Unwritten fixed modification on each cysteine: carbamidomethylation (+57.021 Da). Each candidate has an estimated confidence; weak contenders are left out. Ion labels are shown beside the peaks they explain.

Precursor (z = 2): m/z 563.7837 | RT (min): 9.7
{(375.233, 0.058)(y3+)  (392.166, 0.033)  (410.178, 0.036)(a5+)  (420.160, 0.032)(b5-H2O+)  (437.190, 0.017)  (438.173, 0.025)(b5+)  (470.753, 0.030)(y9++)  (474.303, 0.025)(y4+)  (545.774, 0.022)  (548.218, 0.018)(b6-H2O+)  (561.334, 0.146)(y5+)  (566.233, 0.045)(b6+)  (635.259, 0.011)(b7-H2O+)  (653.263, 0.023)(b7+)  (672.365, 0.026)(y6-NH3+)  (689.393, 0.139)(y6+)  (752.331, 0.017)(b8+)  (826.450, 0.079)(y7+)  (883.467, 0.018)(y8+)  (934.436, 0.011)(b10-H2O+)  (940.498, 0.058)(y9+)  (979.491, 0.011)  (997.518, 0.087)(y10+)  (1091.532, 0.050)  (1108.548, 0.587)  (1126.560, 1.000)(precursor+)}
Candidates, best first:
- EGGGHQSVSLR (confident)
Elemental formula: C45H75N17O17 | Mass error: +0.1 ppm | Cleavages seen: 8 of 10 | Observed mass: 1125.553 Da | Stretches of unproven order: S9-R11

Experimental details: Derived from Flavobacterium johnsoniae. Recorded for this sample: medium: CYE medium. Digested with trypsin. Instrument | timsTOF Pro.